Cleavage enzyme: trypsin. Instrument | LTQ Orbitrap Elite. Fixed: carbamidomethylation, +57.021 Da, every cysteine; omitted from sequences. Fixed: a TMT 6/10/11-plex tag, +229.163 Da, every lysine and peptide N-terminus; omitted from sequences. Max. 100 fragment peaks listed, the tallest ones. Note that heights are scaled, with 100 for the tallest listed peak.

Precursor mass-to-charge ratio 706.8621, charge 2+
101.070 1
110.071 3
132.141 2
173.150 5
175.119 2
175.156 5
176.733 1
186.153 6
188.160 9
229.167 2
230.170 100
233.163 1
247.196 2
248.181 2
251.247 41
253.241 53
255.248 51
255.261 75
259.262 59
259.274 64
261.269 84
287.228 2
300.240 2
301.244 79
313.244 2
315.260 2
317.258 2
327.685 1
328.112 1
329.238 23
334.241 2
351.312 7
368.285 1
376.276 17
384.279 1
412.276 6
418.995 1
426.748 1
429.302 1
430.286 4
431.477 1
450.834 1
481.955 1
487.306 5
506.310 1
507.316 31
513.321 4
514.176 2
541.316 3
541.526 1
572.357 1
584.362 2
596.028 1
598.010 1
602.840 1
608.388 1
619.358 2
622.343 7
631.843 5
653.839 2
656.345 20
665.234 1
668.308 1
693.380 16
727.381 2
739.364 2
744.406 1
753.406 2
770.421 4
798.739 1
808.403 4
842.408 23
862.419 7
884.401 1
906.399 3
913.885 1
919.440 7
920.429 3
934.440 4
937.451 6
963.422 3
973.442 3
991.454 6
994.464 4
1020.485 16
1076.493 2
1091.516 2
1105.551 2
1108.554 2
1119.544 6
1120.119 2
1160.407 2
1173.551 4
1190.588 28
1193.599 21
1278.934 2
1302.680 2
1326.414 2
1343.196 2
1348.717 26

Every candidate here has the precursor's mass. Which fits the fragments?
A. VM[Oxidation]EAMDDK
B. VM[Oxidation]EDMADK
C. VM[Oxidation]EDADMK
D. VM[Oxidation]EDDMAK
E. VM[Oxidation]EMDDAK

Answer: C (VM[Oxidation]EDADMK).

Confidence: 99%
Assignments: 230.170 = cleaved tag; 301.244 = a1; 329.238 = b1; 376.276 = y1; 412.276 = b2-CH4SO; 507.316 = y2; 541.316 = b3-CH4SO; 622.343 = y3; 656.345 = b4-CH4SO; 693.380 = y4; 727.381 = b5-CH4SO; 808.403 = y5; 842.408 = b6-CH4SO; 906.399 = b6; 919.440 = y6-H2O; 920.429 = y6-NH3; 937.451 = y6; 1020.485 = y7-CH4SO